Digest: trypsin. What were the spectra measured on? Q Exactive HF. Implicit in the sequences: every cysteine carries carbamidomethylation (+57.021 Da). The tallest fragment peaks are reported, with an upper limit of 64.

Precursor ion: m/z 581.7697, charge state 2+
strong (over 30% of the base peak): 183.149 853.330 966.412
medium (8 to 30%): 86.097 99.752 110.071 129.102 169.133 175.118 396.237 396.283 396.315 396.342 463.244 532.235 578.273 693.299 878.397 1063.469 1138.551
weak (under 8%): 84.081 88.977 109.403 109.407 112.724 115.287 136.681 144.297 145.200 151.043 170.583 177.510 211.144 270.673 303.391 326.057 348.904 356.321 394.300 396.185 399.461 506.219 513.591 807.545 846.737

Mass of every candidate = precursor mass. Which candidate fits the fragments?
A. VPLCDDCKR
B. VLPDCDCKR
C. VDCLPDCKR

Option: A; peptide: VPLCDDCKR.

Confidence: 0.99
Peak assignments:
84.081	imm. K-NH3
86.097	imm. L/I
169.133	a2
175.118	y1
183.149	internal PL-CO
211.144	internal PL
463.244	y3
532.235	y8²⁺
578.273	y4
693.299	y5
853.330	y6
966.412	y7
1063.469	y8